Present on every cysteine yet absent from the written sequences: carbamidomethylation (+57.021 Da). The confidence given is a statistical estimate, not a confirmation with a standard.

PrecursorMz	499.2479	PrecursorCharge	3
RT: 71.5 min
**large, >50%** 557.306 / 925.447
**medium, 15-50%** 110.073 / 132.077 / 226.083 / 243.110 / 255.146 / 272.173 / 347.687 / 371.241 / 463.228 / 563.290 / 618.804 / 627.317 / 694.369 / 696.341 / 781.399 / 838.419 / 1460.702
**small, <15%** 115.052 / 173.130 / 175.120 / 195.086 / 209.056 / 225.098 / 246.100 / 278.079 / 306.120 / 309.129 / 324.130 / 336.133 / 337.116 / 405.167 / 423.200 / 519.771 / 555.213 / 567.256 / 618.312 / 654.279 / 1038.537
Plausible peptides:
#1 NQQSLSGSHGEVPR: very high, 99%
Modified residues: none; Calculated mass: 1494.7175 Da
Marked peaks: Imm-H (110.073) | y1 (175.120) | internal HG (195.086) | b2-H2O (225.098) | b2-NH3 (226.083) | b2 (243.110) | y2-NH3 (255.146) | y2 (272.173) | internal HGE-H2O (306.120) | internal HGE (324.130) | y6²⁺ (347.687) | y3 (371.241) | internal HGEV (423.200) | y9²⁺ (463.228) | y10²⁺ (519.771) | y5 (557.306) | y11²⁺ (563.290) | y12-H2O²⁺ (618.312) | y12-NH3²⁺ (618.804) | y12²⁺ (627.317) | y6 (694.369) | y7 (781.399) | y8 (838.419) | y9 (925.447) | y10 (1038.537)

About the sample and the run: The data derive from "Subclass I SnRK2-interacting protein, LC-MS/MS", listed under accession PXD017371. The biological source of the sample is Arabidopsis thaliana. Recorded for this sample: material: seedlings, GFP immunoprecipitate; extract: anti-GFP co-immunoprecipitation. The digestion used trypsin. The peptides were measured on TripleTOF 5600.